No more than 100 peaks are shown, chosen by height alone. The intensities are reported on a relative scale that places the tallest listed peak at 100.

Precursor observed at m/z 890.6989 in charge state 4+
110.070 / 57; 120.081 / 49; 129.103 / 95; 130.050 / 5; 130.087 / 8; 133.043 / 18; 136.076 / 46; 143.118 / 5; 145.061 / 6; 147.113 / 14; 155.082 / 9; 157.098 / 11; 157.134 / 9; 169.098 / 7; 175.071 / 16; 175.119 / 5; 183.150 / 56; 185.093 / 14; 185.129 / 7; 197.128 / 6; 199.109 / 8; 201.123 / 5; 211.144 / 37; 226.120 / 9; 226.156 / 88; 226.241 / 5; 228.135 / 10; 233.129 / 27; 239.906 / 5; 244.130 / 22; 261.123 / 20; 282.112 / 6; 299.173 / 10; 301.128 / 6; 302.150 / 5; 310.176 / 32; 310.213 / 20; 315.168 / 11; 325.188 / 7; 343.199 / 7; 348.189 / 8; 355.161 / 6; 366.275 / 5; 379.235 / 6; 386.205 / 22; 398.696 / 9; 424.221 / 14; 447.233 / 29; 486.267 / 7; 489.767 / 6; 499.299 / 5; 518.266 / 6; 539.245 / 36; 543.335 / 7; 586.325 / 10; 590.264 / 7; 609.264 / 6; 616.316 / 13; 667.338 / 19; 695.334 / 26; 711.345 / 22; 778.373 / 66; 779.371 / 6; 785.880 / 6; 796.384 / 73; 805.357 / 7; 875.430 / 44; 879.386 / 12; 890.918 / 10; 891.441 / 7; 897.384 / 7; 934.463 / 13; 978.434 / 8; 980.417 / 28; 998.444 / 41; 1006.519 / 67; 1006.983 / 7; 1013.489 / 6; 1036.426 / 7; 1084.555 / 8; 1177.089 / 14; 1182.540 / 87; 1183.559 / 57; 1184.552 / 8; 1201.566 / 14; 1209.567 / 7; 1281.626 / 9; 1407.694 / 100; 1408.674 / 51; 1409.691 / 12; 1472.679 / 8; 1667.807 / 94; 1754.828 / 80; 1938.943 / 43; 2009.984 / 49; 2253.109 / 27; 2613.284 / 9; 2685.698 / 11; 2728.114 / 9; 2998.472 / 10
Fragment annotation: 147.113 is y(1) +K, 310.176 is y(2) +Y, 447.233 is y(3) +H, 711.345 is y(5) +YT, 1182.540 is y(10), 1407.694 is y(12) +PK, 785.880 is y(13)²⁺ +Y, 1667.807 is y(14) +P, 1754.828 is y(15) +S, 934.463 is y(16)²⁺ +L, 1938.943 is y(17) +A, 2009.984 is y(18) +A, 2253.109 is y(21) +SGV, 897.384 is b(9), 998.444 is b(10) +T, 129.103 is y(1)-H2O, 130.087 is y(1)-NH3, 695.334 is y(12)-H2O²⁺, 282.112 is b(3)-H2O, 879.386 is b(9)-H2O, 980.417 is b(10)-H2O, 175.071 is a(2), 226.120 is int VSG-H2O, 228.135 is int GVA, 244.130 is int VSG, 299.173 is int GVAA, 310.213 is int PIV, 315.168 is int SGVA, 343.199 is int VSGV, 424.221 is int PPTQ, 486.267 is int PYPK, 539.245 is int PPTQD, 110.070 is imm. H, 136.076 is imm. Y
Peptide call: DSPPTQDGVTPIVSGVAALSPYPKPSATDYTHYK (good)
Chemical formula: C160H243N39O53 | Calculated monoisotopic mass: 3558.7518 Da | Precursor mass error: +4.1 ppm | Bonds covered: 15 of 33 | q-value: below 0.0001 | From protein: Lipoprotein (HMPREF9195_01319, A0AA87NMA6) | Position in protein: 657-690 | Stretches of unproven order: D1-V9, P11-V13, S14-V16, P23-K24, P25-D29, Y30-T31

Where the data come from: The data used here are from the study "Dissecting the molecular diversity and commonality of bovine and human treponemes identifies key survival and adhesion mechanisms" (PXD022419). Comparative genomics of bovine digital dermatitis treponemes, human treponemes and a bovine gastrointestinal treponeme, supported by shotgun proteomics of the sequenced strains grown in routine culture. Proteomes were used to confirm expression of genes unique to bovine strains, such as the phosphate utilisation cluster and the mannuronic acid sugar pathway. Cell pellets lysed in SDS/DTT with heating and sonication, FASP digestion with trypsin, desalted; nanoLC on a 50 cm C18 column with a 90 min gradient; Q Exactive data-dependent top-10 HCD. Experimental condition: material: cell pellet. Proteins were subjected to digestion with trypsin. The mass spectrometer was Q Exactive.